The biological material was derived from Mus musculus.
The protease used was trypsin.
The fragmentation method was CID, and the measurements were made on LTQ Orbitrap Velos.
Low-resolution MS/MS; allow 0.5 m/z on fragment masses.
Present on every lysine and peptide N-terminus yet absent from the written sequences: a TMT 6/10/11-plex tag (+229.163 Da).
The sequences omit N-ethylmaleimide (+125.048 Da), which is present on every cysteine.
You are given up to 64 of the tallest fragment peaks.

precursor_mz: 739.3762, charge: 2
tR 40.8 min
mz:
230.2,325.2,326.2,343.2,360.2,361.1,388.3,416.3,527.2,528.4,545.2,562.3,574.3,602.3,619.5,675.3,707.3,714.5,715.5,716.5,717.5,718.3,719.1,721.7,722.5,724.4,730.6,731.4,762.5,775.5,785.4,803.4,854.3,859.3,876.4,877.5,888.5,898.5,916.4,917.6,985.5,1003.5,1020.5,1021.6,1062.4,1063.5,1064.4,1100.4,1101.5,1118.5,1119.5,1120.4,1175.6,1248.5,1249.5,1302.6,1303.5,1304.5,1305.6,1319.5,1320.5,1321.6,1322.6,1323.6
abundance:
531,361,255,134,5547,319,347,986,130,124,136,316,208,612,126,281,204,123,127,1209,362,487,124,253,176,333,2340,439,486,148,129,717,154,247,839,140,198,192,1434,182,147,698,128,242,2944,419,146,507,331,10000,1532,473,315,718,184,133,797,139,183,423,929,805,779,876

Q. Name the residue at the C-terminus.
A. Arginine (R).

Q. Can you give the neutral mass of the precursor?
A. Take the m/z, subtract 1.00728, multiply what remains by 2, and you get 1476.738 Da.

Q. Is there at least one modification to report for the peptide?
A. None.

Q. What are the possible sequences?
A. WWNSLSDGQR - very high, 99%

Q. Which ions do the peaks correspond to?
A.
- 360.2: y3
- 361.1: y3 M+1
- 388.3: a1
- 416.3: b1
- 562.3: y5
- 574.3: a2
- 602.3: b2
- 675.3: y6
- 716.5: b3
- 717.5: b3 M+1
- 730.6: p-H2O²⁺
- 803.4: b4
- 859.3: y8-NH3
- 876.4: y8
- 877.5: y8 M+1
- 898.5: b5-H2O
- 916.4: b5
- 917.6: b5 M+1
- 985.5: b6-H2O
- 1003.5: b6
- 1062.4: y9
- 1063.5: y9 M+1
- 1100.4: b7-H2O
- 1118.5: b7
- 1119.5: b7 M+1
- 1175.6: b8
- 1303.5: b9
- 1304.5: b9 M+1